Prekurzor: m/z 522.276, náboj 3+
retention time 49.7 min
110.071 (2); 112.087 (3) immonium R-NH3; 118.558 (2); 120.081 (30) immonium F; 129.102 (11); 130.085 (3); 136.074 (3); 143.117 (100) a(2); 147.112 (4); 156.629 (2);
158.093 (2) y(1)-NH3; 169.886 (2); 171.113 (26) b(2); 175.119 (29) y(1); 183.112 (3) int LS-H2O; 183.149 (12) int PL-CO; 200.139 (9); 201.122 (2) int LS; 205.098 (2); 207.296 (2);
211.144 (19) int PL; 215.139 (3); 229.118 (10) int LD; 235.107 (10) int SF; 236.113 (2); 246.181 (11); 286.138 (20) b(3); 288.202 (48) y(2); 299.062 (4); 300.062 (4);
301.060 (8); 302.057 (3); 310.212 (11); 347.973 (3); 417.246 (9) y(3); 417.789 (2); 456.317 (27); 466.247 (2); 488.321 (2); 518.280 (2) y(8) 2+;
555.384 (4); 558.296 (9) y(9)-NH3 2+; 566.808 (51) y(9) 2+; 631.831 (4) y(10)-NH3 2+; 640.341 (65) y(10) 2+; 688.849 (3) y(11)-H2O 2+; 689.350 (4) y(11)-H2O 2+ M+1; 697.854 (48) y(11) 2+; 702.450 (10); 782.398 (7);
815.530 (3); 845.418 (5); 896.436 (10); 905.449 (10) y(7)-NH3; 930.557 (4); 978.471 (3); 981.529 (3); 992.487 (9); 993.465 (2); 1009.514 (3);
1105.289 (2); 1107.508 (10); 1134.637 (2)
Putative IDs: {"GLDFPLSFRDEIR": "99%"}
Theoretical neutral mass: 1563.8045 Da | Bonds covered: 7 of 12 | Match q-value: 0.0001 | Protein match: Inhibitor of cysteine protease 2 (TGGT1_272660, A0A125YVP4) | Protein positions: 120-132 | Taxon: Toxoplasma gondii | Observed mass: 1563.806 Da | Residues whose order the peaks leave open: G1-L2, L6-D10

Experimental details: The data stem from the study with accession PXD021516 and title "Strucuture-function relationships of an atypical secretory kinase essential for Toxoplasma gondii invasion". Origin (species): Toxoplasma gondii GT1. RON4 immunoprecipitate run into SDS-PAGE gel, in-gel trypsin digestion, nanoLC (Easy nLC 1000, C18) on Q Exactive Plus Orbitrap. The peptides come from proteins digested with trypsin. Mass spectrometer: Q Exactive Plus.